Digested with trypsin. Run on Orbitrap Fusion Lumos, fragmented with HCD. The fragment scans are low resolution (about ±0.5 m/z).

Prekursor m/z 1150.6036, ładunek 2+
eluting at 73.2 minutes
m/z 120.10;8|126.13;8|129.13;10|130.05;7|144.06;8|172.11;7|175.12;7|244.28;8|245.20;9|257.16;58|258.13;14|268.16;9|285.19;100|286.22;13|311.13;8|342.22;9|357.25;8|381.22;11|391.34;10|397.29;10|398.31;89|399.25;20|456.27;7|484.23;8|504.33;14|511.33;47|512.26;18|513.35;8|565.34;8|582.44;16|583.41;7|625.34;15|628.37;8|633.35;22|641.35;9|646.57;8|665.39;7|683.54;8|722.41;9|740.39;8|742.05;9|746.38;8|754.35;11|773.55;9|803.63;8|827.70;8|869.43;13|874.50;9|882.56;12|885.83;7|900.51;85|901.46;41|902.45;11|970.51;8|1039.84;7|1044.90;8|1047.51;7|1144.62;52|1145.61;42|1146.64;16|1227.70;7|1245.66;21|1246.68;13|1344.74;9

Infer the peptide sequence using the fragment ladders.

In neutral form, the 2+ precursor at m/z 1150.6036 has a mass of 2299.193 Da.

y series | from C-terminus | start H2O + H+ (19.018):
y ion 391.34: +372.32 = tentatively W + W
y ion 504.33: +112.99 = L/I
y ion 633.35: +129.02 = E
y ion 746.38: +113.03 = L/I
y ion 803.63: +57.25 = G
y ion 900.51: +96.88 = P
y ion 1047.51: +147.00 = F
y ion 1144.62: +97.11 = P
y ion 1245.66: +101.04 = T
y ion 1344.74: +99.08 = V
Last y ion to MH+: 955.46 = residues not identified by this step

b series read N-terminus first; origin at a proton (1.007):
b1 172.11: +171.10 = N with the terminal +57.02
b2 285.19: +113.08 = L/I
b3 398.31: +113.12 = L/I
b4 511.33: +113.02 = L/I
b5 582.44: +71.11 = A
b6 683.54: +101.10 = T
b7 740.39: +56.85 = G

From b 740.39, y 1344.74 and the neutral mass: 216.08 = a gap (could be D + T, or E + S, in either order)

These steps get as far as [+57.0215]-NLLLATG[gap 216.08]VTPFPGLEL[gap 372.32], leaving the gaps open. Read L as L or I.

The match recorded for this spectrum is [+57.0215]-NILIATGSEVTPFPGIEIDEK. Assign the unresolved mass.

- SE: calculated 216.075, observed 216.08
- DEK: calculated 372.164, observed 372.32
Calculated mass 2299.195 Da; observed 2299.193 Da.

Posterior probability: 90%
Matched peaks: F immonium 120.10, y1-H2O 129.13, a1 144.06, b1 172.11, a2 257.16, b2-NH3 268.16, b2 285.19, b3-NH3 381.22, y3 391.34, b3 398.31, b3 iso1 399.25, y4 504.33, b4 511.33, b4 iso1 512.26, b5-NH3 565.34, b5 582.44, b5 iso1 583.41, y5 633.35, b6-H2O 665.39, b6 683.54, b7-H2O 722.41, b7 740.39, y6 746.38, y7 803.63, y8-H2O 882.56, y8 900.51, y8 iso1 901.46, y9 1047.51, y10 1144.62, y10 iso1 1145.61, y11-H2O 1227.70, y11 1245.66, y11 iso1 1246.68, y12 1344.74